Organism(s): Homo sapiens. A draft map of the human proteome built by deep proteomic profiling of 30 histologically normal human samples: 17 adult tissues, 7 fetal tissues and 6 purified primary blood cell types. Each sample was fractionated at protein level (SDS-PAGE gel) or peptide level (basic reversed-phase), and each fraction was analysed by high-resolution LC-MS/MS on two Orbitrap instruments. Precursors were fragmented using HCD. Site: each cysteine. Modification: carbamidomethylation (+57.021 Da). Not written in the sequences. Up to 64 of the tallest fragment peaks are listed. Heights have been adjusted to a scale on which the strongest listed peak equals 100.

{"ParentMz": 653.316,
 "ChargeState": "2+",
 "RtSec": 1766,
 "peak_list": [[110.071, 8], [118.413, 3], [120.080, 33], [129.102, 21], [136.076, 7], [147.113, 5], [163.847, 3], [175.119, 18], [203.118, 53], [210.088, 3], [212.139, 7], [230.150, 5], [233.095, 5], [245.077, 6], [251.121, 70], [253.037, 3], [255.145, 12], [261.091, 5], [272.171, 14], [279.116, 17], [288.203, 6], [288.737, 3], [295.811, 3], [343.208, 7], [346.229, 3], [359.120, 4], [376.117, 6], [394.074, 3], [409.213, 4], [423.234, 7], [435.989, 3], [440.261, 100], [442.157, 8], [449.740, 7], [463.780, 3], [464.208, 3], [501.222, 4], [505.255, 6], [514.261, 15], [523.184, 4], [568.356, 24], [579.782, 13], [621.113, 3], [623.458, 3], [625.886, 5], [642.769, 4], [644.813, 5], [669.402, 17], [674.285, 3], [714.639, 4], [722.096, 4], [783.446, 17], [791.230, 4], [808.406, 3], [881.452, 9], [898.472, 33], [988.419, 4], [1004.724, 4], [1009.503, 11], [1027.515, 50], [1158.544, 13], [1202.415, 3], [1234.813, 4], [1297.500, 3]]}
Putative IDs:
* FMEDNTKPAPR	0.99
Monoisotopic mass: 1304.6183 Da; Intensity explained: 72%; Protein match: Olfactomedin-like protein 1 (OLFML1, Q6UWY5); Taxon: Homo sapiens; Observed mass: 1304.617 Da; Order not shown by the fragments: none
Fragment matches:
- 120.080: imm. F
- 175.119: y1
- 212.139: internal TK-H2O
- 230.150: internal TK
- 233.095: internal ME-CO
- 245.077: internal ED
- 251.121: a2
- 255.145: y2-NH3
- 261.091: internal ME
- 272.171: y2
- 279.116: b2
- 343.208: y3
- 359.120: internal EDN
- 376.117: internal MED
- 423.234: y4-NH3
- 440.261: y4
- 449.740: y8^2
- 505.255: y9-H2O^2
- 514.261: y9^2
- 523.184: b4
- 568.356: y5
- 579.782: y10^2
- 669.402: y6
- 783.446: y7
- 881.452: y8-NH3
- 898.472: y8
- 1009.503: y9-H2O
- 1027.515: y9
- 1158.544: y10